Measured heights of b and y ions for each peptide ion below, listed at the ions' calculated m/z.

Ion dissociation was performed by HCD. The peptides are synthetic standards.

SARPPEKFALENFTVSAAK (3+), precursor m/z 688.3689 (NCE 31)
147.113[5000] y1
159.076[1666] b2
218.150[3333] y2
289.187[2084] y3
315.178[10000] b3
376.219[5415] y4
383.714[833] b7^2
412.230[833] b4
419.227[1666] y8^2
457.248[5415] b8^2
475.287[2500] y5
492.767[7085] b9^2
540.290[417] y10^2
549.309[1666] b10^2
576.335[5415] y6
613.830[1666] b11^2
638.326[7915] b6
649.343[417] y12^2
670.852[1666] b12^2
723.404[4167] y7
744.386[1250] b13^2
766.421[6665] b7
794.910[1250] b14^2
837.446[7500] y8
844.444[417] b15^2
874.965[1250] y16^2
887.960[417] b16^2
913.489[2084] b8
923.478[417] b17^2
966.489[7085] y9
984.526[1666] b9
1079.573[3750] y10
1150.610[2917] y11
1226.653[833] b11
1297.679[833] y12

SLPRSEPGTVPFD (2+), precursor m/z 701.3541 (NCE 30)
201.123[400] b2
281.113[1801] y2
378.166[10000] y3
463.241[200] b9^2
477.234[400] y4
670.352[800] b6
732.356[200] y7
824.426[500] b8
925.474[1100] b9
1024.542[7202] b10
1201.585[300] y11

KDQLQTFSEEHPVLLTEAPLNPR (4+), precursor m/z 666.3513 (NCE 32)
175.119[700] y1
244.129[300] b2
272.172[1300] y2
298.679[6499] y5^2
334.198[800] y6^2
372.188[200] b3
386.215[1899] y3
485.272[300] b4
499.299[2000] y4
596.352[10000] y5
613.330[300] b5
622.991[100] b16^3
666.006[200] b17^3
667.389[2900] y6
672.315[1300] b11^2
714.378[300] b6
720.841[500] b12^2
770.376[2300] b13^2
796.431[900] y7
826.918[3101] b14^2
861.446[200] b7
883.460[1200] b15^2
897.479[400] y8
901.476[100] y16^2
933.983[300] b16^2
998.505[500] b17^2
1034.023[200] b18^2
1206.564[200] b10
1343.623[100] b11

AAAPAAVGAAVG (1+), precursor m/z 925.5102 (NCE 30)
143.081[200] b2
214.119[1000] b3
246.145[200] y3
311.171[4800] b4
382.208[6802] b5
453.246[9800] b6
473.272[900] y6
544.309[500] y7
552.314[7598] b7
609.336[9702] b8
680.373[10000] b9
712.399[2600] y9
751.410[7202] b10
783.436[300] y10
850.478[1400] b11

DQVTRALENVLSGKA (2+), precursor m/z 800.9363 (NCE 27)
218.150[3101] y2
244.093[1801] b2
275.171[4800] y3
343.161[500] b3
362.203[7500] y4
444.209[200] b4
475.287[3799] y5
514.262[2700] b9^2
563.796[3301] b10^2
574.356[700] y6
600.310[900] b5
620.338[800] b11^2
629.859[300] y12^2
663.854[1100] b12^2
671.347[500] b6
679.394[600] y13^2
688.399[1700] y7
692.365[200] b13^2
743.423[10000] y14^2
756.412[2700] b14^2
784.431[2200] b7
817.441[900] y8
913.474[2700] b8
1001.563[300] y10
1027.517[2200] b9
1126.585[4800] b10
1239.669[5498] b11
1258.711[300] y12
1326.701[2300] b12
1383.723[1100] b13